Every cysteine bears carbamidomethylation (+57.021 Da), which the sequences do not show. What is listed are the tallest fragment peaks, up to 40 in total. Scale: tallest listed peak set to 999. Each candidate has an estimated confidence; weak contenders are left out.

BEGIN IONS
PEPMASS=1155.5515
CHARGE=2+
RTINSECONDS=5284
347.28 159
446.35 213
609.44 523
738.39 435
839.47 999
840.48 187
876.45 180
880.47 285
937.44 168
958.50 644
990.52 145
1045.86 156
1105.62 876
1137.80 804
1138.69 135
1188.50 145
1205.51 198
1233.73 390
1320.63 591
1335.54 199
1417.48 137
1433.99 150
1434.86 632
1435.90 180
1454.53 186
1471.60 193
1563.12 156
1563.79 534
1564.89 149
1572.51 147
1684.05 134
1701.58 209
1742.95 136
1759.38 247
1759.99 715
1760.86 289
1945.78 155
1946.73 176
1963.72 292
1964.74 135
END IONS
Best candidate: GYSENPVENSQFLTEYVATR(+6.02) (high)
Modifications: a heavy SILAC label on R20 | Error: -1.0 ppm | Explained intensity: 53% | Cleavages seen: 9 of 19 | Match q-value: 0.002 | Observed mass: 2309.088 Da | Order not fixed by the main ion series: G1-Y2, S3-E4, P6-V7, L13-R20
Assignments:
| m/z | ion |
|---|---|
| 958.50 | y8 |
| 1105.62 | y9 |
| 1233.73 | y10 |
| 1320.63 | y11 |
| 1434.86 | y12 |
| 1563.79 | y13 |
| 1759.99 | y15 |
| 880.47 | y15++ |
| 937.44 | y16++ |
| 1045.86 | y18++ |
| 876.45 | b8 |
| 990.52 | b9 |
| 1205.51 | b11 |
| 1742.95 | y15-NH3 |
| 1188.50 | b11-NH3 |
| 1335.54 | b12-NH3 |
| 1435.90 | y12 iso1 |
| 1564.89 | y13 iso1 |
| 1760.86 | y15 iso1 |

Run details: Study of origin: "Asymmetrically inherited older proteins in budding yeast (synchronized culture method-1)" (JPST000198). Derived from Saccharomyces cerevisiae. Experimental condition: material: mother cells; treatment: alpha-factor synchronization; time: one cell cycle after G1 release; fraction: fraction 3. Protease used: trypsin. Mass spectrometer used: LTQ Orbitrap. Fragment masses are of low resolution, good to about 0.5 m/z.